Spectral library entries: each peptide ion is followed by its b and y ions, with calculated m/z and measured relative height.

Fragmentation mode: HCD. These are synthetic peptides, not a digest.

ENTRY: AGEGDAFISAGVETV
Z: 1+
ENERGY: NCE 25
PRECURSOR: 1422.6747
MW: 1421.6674
348.177 -> I=5 = y3+
430.157 -> I=11 = b5+
501.194 -> I=12 = b6+
575.304 -> I=14 = y6+
648.262 -> I=60 = b7+
662.336 -> I=45 = y7+
761.346 -> I=100 = b8+
775.420 -> I=35 = y8+
848.378 -> I=42 = b9+
919.416 -> I=42 = b10+
922.488 -> I=12 = y9+
976.437 -> I=38 = b11+
993.525 -> I=4 = y10+
1075.505 -> I=79 = b12+
1165.573 -> I=3 = y12+
1204.548 -> I=49 = b13+
1305.596 -> I=19 = b14+

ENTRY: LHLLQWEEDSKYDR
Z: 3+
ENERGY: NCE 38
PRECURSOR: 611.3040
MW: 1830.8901
175.119 -> I=37 = y1+
227.108 -> I=1 = y3++
251.150 -> I=100 = b2+
290.146 -> I=8 = y2+
291.156 -> I=3 = y4++
334.672 -> I=10 = y5++
364.234 -> I=45 = b3+
453.209 -> I=33 = y3+
456.707 -> I=2 = y7++
477.318 -> I=7 = b4+
521.228 -> I=2 = y8++
581.304 -> I=10 = y4+
605.377 -> I=9 = b5+
614.267 -> I=4 = y9++
668.336 -> I=34 = y5+
734.839 -> I=2 = y11++
783.363 -> I=19 = y6+
791.456 -> I=4 = b6+
912.406 -> I=21 = y7+
920.499 -> I=1 = b7+
1041.448 -> I=17 = y8+
1227.528 -> I=17 = y9+
1355.586 -> I=3 = y10+
1468.670 -> I=1 = y11+

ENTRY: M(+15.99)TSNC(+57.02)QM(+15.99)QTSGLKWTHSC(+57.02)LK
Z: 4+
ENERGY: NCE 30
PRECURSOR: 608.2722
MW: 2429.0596
147.113 -> I=26 = y1+
249.090 -> I=36 = b2+
439.564 -> I=21 = y11+++
450.165 -> I=11 = b4+
466.226 -> I=7 = y7++
473.247 -> I=12 = y12+++
507.260 -> I=24 = y4+
530.274 -> I=11 = y8++
564.945 -> I=16 = y14+++
615.327 -> I=34 = y10++
644.318 -> I=18 = y5+
658.843 -> I=100 = y11++
660.974 -> I=14 = y16+++
698.989 -> I=13 = y17+++
709.366 -> I=84 = y12++
738.255 -> I=12 = b6+
745.366 -> I=24 = y6+
773.396 -> I=67 = y13++
846.913 -> I=42 = y14++
931.445 -> I=15 = y7+

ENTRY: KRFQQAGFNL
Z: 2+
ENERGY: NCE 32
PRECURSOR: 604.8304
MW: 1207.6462
132.102 -> I=16 = y1+
246.145 -> I=71 = y2+
285.203 -> I=18 = b2+
344.698 -> I=7 = b5++
380.217 -> I=15 = b6++
393.213 -> I=9 = y3+
408.727 -> I=27 = b7++
432.272 -> I=5 = b3+
482.262 -> I=40 = b8++
521.272 -> I=4 = y5+
539.283 -> I=87 = b9++
560.330 -> I=48 = b4+
649.330 -> I=2 = y6+
688.389 -> I=71 = b5+
759.426 -> I=62 = b6+
816.448 -> I=97 = b7+
963.516 -> I=100 = b8+
1077.559 -> I=26 = b9+
1080.558 -> I=7 = y9+

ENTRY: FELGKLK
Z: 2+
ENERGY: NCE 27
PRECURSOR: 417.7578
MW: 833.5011
147.113 -> I=11 = y1+
260.197 -> I=6 = y2+
277.118 -> I=49 = b2+
390.202 -> I=3 = b3+
445.313 -> I=32 = y4+
558.397 -> I=100 = y5+
575.319 -> I=3 = b5+
687.440 -> I=32 = y6+

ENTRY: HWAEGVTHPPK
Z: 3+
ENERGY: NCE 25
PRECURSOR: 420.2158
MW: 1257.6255
147.113 -> I=19 = y1+
171.113 -> I=1 = y3++
239.642 -> I=10 = y4++
244.166 -> I=14 = y2+
262.616 -> I=1 = b4++
290.166 -> I=14 = y5++
291.127 -> I=2 = b5++
324.146 -> I=23 = b2+
339.700 -> I=3 = y6++
341.218 -> I=100 = y3+
368.211 -> I=14 = y7++
391.185 -> I=7 = b7++
395.183 -> I=11 = b3+
432.732 -> I=2 = y8++
459.714 -> I=37 = b8++
468.251 -> I=18 = y9++
478.277 -> I=10 = y4+
508.241 -> I=11 = b9++
524.225 -> I=10 = b4+
556.767 -> I=9 = b10++
561.291 -> I=35 = y10++
579.325 -> I=26 = y5+
581.247 -> I=55 = b5+
678.393 -> I=3 = y6+
680.315 -> I=18 = b6+
735.415 -> I=15 = y7+
781.363 -> I=21 = b7+
864.457 -> I=7 = y8+
918.422 -> I=4 = b8+
935.495 -> I=3 = y9+